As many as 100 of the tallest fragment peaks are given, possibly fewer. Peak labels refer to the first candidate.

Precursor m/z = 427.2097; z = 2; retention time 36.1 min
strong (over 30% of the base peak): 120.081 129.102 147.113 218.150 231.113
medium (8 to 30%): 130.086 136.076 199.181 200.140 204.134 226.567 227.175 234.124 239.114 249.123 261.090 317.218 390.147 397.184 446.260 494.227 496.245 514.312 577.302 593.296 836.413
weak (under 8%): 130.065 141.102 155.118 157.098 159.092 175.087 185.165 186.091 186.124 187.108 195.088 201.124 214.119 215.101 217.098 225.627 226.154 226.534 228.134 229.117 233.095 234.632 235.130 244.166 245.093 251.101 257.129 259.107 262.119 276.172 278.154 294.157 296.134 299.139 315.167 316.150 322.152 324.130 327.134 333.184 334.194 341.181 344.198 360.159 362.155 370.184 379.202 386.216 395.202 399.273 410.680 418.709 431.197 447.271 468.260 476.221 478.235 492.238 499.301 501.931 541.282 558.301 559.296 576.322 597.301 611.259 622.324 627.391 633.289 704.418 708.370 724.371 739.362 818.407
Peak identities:
147.113 y1+ +K
218.150 y2+ +A
317.218 y3+ +V
446.260 y4+ +E
577.302 y5+ +M
724.371 y6+ +F
129.102 y1-H2O+
130.086 y1-NH3+
200.140 y2-H2O+
201.124 y2-NH3+
559.296 y5-H2O+
259.107 b2-H2O+
390.147 b3-H2O+
249.123 a2+
360.159 int. MEV
431.197 int. MEVA
120.081 imm. F
ID: EFMEVAK
Estimated probability: 99%
Other candidates: none in contention
Mods: none | Molecular formula: C38H60N8O12S | Precursor error: -0.3 ppm | Intensity explained: 45% | Bond coverage: 6 of 6 | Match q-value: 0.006 | Protein: Phosphoesterase (Ferpe_0607, H9UB44) | Location: 31-37 | Taxon: Fervidobacterium pennivorans | Neutral mass: 852.405 Da | Order taken from the database: none

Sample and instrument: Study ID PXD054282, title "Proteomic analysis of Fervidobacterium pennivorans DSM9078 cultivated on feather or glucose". Origin (species): Fervidobacterium pennivorans DSM 9078. Recorded for this sample: strain: DSM 9078; genome: CP003260. The peptides come from proteins digested with trypsin. The peptides were measured on Orbitrap Exploris 480.